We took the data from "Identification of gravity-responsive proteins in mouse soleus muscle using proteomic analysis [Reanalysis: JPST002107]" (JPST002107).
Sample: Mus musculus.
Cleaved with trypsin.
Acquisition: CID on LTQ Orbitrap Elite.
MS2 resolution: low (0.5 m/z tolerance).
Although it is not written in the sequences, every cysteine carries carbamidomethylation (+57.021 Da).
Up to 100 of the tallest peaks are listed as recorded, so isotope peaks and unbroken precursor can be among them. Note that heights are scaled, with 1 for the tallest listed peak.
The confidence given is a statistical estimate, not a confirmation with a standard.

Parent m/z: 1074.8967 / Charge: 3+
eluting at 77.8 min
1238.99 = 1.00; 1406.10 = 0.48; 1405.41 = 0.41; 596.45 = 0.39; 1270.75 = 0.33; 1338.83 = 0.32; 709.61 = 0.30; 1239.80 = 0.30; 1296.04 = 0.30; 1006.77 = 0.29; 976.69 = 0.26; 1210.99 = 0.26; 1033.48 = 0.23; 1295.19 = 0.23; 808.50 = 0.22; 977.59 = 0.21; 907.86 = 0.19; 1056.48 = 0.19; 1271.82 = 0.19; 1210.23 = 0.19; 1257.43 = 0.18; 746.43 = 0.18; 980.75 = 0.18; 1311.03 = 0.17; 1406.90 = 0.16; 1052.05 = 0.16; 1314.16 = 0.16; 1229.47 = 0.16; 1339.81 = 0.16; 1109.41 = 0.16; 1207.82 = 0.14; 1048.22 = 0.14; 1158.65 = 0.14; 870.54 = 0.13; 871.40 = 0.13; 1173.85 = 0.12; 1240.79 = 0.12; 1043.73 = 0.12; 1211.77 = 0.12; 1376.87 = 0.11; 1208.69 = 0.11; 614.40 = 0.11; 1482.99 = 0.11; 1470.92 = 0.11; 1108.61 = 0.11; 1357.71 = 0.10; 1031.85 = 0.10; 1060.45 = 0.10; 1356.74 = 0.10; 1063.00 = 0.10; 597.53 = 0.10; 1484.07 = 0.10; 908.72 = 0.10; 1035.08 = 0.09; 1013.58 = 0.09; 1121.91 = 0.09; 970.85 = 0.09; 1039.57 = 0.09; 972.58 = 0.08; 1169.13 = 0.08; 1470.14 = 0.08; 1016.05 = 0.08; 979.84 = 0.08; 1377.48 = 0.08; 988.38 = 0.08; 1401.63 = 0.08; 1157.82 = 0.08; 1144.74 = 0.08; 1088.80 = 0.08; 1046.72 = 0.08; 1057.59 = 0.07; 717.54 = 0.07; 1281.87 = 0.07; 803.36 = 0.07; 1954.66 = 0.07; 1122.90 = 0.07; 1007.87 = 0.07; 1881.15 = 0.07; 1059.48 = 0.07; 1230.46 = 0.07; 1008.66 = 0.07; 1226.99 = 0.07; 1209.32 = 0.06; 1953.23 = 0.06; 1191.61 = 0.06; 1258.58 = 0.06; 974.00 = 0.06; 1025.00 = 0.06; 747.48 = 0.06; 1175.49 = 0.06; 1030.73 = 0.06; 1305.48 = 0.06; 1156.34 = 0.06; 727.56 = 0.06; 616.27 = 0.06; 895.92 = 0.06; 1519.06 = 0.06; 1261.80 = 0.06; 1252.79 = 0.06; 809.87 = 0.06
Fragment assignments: 596.45 (y(6)), 709.61 (y(7) +I), 808.50 (y(8) +V), 907.86 (y(9) +V), 1006.77 (y(10) +V), 1121.91 (y(11) +D), 1281.87 (y(12) +C), 1338.83 (y(13) +G), 976.69 (y(18)++), 1033.48 (y(19)++ +L), 1210.23 (y(22)++ +PEQ), 1238.99 (y(23)++ +G), 1295.19 (y(24)++ +L), 1376.87 (y(25)++ +Y), 1405.41 (y(26)++ +G), 1519.06 (y(28)++ +VK), 746.43 (b(7)), 803.36 (b(8) +G), 1157.82 (b(11) +PEQ), 1270.75 (b(12) +L), 1482.99 (b(14) +PD), 1108.61 (b(20)++), 1207.82 (b(22)++ +VV), 1257.43 (b(23)++ +V), 1314.16 (b(24)++ +I), 1252.79 (b(12)-H2O), 597.53 (y(6) iso1), 747.48 (b(7) iso1), 908.72 (y(9) iso1), 1007.87 (y(10) iso1), 1122.90 (y(11) iso1), 1271.82 (b(12) iso1), 1339.81 (y(13) iso1), 1484.07 (b(14) iso1)
Best hit: ANVKGYLGPEQLPDCLKGCDVVVIPAGVPR via the M+1 peak, more likely than not, 65%; AN[+0.9840]VKGYLGPEQLPDCLKGCDVVVIPAGVPR, less likely, 15%
Observed mass: 3221.668 Da (M+1 peak)